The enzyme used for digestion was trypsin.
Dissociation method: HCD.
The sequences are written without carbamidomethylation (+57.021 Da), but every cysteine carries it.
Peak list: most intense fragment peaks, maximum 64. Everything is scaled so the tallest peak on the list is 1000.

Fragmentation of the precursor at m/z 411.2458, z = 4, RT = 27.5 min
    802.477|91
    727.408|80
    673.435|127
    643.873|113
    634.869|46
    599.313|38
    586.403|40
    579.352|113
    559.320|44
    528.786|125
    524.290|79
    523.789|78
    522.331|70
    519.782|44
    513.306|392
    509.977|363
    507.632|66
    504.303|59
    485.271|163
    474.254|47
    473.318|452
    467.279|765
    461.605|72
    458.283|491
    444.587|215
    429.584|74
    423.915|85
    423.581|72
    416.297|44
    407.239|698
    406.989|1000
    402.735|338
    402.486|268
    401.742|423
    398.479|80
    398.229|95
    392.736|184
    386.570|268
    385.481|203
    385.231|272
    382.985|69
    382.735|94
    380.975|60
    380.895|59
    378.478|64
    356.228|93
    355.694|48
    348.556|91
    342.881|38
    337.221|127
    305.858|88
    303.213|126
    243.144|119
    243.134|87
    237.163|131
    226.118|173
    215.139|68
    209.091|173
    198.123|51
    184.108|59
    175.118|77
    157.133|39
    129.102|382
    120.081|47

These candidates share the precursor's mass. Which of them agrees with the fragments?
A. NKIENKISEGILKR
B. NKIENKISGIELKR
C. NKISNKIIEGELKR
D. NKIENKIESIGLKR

Selected: D, NKIENKIESIGLKR. Matched b and y ions: 22 for A, 20 for B, 9 for C and 26 for D.

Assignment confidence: 99%
Peak assignments:
406.989 p-NH3++++
467.279 y12+++
407.239 p-NH3++++ 13C
458.283 y8++
473.318 y4+
401.742 y7++
509.977 y13+++
386.570 y10+++
392.736 y7-H2O++
226.118 b2-NH3+
485.271 b4+
237.163 y4++
337.221 y6++
673.435 y6+
303.213 y2+
528.786 b9++
243.144 b2+
579.352 y10++
643.873 y11++
382.735 y13++++
356.228 b3+
802.477 y7+
348.556 y9+++
305.858 y8+++
243.134 IE internal
727.408 b6+
175.118 y1+
429.584 y11+++
522.331 y9++
382.985 y13++++ 13C
215.139 IE-CO internal
355.694 b6-NH3++
634.869 y11-H2O++
416.297 y3+
519.782 b9-H2O++
586.403 y5+
599.313 b5+